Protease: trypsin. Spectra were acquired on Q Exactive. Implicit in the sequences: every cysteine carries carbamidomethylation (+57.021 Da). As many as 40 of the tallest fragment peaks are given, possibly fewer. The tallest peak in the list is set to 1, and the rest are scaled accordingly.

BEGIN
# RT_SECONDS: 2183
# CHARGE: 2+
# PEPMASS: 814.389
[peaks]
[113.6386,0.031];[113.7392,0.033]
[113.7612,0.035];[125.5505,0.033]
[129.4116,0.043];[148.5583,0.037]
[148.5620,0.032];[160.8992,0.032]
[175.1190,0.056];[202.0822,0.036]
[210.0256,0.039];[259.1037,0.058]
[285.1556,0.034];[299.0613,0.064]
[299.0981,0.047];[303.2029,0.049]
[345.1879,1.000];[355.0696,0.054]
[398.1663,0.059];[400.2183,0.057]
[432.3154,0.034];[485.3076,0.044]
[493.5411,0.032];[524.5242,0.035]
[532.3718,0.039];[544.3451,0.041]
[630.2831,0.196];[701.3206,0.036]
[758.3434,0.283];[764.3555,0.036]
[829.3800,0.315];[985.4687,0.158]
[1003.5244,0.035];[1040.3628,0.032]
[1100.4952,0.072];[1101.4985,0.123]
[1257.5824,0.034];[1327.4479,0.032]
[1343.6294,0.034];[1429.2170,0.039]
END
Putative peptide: LGNSGVDGVAGAP[Oxidation]GDP[Oxidation]GR
ID confidence: medium, 70%
Annotated peaks:
y_1: 175.1190
int(NS): 202.0822
int(GNS): 259.1037
b_3: 285.1556
y_3: 345.1879
y_6: 630.2831
y_7: 701.3206
y_8: 758.3434
y_9: 829.3800
y_11: 985.4687
y_12: 1100.4952
y_15: 1343.6294